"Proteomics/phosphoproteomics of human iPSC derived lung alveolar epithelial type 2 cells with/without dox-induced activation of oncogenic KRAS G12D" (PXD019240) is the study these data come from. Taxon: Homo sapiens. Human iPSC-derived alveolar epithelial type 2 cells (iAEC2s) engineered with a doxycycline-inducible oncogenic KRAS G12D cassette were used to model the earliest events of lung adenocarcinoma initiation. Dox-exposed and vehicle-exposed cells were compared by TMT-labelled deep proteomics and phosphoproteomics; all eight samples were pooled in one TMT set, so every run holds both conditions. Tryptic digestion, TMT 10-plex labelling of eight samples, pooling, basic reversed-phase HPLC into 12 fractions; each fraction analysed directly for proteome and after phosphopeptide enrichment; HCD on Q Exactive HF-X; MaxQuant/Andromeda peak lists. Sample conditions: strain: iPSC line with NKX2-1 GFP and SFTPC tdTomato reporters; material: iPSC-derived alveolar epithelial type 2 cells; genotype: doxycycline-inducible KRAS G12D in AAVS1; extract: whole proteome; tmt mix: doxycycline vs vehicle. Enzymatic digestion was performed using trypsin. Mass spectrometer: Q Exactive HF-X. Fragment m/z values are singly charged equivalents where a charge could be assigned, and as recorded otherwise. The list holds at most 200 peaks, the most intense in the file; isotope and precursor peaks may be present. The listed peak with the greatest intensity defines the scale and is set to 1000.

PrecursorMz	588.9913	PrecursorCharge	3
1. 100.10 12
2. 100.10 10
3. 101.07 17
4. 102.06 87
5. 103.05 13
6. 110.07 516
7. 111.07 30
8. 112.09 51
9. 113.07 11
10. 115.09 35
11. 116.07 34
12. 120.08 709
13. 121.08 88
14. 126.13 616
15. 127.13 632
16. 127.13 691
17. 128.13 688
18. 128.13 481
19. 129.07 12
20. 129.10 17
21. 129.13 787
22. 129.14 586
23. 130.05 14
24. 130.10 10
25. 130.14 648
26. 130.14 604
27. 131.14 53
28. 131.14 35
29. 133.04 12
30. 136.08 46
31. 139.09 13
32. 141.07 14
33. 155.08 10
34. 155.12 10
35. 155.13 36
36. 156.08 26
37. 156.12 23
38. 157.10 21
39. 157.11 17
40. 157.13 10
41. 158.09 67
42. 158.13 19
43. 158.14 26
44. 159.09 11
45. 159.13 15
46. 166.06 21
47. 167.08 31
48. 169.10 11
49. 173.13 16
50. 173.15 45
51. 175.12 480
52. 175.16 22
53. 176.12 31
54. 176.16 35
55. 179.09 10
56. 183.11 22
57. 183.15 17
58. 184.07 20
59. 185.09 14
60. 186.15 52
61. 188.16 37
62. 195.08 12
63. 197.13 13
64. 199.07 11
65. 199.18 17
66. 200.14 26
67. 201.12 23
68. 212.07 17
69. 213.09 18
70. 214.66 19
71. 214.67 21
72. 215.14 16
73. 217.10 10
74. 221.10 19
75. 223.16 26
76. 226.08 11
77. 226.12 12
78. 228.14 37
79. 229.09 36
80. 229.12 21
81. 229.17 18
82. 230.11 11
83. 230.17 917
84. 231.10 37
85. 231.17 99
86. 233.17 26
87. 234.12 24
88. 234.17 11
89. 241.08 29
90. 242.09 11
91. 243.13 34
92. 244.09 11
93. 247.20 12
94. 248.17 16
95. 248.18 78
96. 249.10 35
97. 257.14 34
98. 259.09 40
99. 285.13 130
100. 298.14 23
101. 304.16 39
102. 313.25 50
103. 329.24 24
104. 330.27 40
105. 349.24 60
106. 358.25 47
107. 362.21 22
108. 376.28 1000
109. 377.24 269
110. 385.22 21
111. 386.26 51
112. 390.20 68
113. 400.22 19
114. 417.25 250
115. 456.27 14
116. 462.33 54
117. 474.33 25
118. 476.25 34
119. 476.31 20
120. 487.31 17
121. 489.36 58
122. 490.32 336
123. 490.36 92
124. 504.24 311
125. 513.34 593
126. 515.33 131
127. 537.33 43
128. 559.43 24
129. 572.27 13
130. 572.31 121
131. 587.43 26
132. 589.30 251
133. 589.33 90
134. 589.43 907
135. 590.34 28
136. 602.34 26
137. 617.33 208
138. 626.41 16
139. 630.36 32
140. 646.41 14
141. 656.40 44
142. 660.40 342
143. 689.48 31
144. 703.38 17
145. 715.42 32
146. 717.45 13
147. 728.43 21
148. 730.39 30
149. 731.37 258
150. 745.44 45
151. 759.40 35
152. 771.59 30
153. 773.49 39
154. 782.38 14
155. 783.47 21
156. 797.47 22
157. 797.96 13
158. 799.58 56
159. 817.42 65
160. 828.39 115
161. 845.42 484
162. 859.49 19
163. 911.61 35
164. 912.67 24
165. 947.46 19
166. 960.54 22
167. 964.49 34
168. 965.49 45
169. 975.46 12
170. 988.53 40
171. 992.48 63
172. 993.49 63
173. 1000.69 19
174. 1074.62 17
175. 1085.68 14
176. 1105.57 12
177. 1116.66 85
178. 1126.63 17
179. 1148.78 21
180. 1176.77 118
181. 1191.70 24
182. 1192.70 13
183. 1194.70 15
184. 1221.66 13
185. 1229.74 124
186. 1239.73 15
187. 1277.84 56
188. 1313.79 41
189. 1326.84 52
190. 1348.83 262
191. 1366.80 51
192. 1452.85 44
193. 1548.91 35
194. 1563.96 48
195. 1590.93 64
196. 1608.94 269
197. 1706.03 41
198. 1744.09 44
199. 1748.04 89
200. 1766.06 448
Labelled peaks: y1 +K(+229.16) = 376.28, y2 +H = 513.34, y3 +F = 660.40, y4 +I = 773.49, b1 +(+229.16)-C(+57.02) = 390.20, b2 +N = 504.24, b3 +I = 617.33, b4 +N = 731.37, b5 +N = 845.42, b6 +F = 992.48, b7 +I = 1105.57, b5-NH3 = 828.39, b6-NH3 = 975.46, a1 = 362.21, a2 = 476.25, a4 = 703.38, a5 = 817.42, a6 = 964.49, int(NI-CO) = 200.14, int(NI) = 228.14, int(NN) = 229.09, int(FH-CO) = 257.14, int(FH) = 285.13, imm(H) = 110.07, imm(F) = 120.08, imm(C(cam)) = 133.04, tag ion = 230.17, reporter = 126.13, reporter = 127.13, reporter = 127.13, reporter = 128.13, reporter = 128.13, reporter = 129.13, reporter = 129.14, reporter = 130.14, reporter = 130.14, reporter = 131.14, reporter = 131.14, imm(H) isotope = 111.07, imm(F) isotope = 121.08, tag ion isotope = 231.17, b6 isotope = 993.49
Best match: (+229.16)-C(+57.02)NINNFIFHK(+229.16)
How sure: 0.99
PTMs: a TMT 6/10/11-plex tag on the N-terminus, carbamidomethylation on C1 and a TMT 6/10/11-plex tag on K10; Molecular formula: C75[13C]8H127N19[15N]2O19S; Precursor mass error: -1.5 ppm; Share of listed intensity explained: 60%; Cleavages seen: 9 of 9; Source protein: Protein kinase C delta type (PRKCD, Q05655); Location: 344-353; Taxon: Homo sapiens; Order not shown by the fragments: none